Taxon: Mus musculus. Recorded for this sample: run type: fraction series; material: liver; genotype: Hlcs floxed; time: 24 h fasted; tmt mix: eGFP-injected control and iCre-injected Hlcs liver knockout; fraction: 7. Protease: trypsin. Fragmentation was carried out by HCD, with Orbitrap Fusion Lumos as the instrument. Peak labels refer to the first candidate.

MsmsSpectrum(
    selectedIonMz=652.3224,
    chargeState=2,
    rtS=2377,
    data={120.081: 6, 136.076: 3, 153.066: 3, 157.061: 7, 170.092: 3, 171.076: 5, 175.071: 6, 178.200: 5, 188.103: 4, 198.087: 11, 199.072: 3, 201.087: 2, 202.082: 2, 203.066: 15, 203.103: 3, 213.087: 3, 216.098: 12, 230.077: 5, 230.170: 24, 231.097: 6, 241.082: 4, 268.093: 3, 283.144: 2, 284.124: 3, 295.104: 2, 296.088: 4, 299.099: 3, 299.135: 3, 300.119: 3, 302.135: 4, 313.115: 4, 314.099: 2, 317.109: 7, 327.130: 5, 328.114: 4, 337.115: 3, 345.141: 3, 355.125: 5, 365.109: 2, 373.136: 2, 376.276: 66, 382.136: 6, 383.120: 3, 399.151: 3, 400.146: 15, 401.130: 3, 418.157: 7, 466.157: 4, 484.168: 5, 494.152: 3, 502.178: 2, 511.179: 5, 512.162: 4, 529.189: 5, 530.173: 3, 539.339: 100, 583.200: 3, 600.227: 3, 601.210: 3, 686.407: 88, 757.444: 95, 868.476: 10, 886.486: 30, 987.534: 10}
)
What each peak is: [(376.276, "y1 +K(tmt)"), (539.339, "y2 +Y"), (686.407, "y3 +F"), (757.444, "y4 +A"), (886.486, "y5 +E"), (987.534, "y6 +T"), (203.066, "b2 +SD"), (317.109, "b3 +N"), (418.157, "b4 +T"), (868.476, "y5-H2O"), (299.099, "b3-H2O"), (400.146, "b4-H2O"), (401.130, "b4-NH3"), (529.189, "b5-H2O"), (530.173, "b5-NH3"), (600.227, "b6-H2O"), (601.210, "b6-NH3"), (175.071, "a2"), (188.103, "internal-NT-CO"), (198.087, "internal-NT-H2O"), (201.087, "internal-EA"), (202.082, "internal-DN-CO"), (203.103, "internal-TE-CO"), (213.087, "internal-TE-H2O"), (216.098, "internal-NT"), (230.077, "internal-DN"), (231.097, "internal-TE"), (284.124, "internal-TEA-H2O"), (302.135, "internal-TEA"), (327.130, "internal-NTE-H2O"), (345.141, "internal-NTE"), (120.081, "Imm-F"), (136.076, "Imm-Y"), (230.170, "tag ion")]
Candidate peptides:
* SDNTEAFYK(tmt): 0.99
Modifications: a TMT 6/10/11-plex tag on K9
Chemical formula: C55[13C]4H87N12[15N]O20
Precursor mass error: +0.6 ppm
Share of listed intensity explained: 84%
Bond coverage: 7 of 8
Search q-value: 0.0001
Taxon: Mus musculus
Stretches of unproven order: S1-D2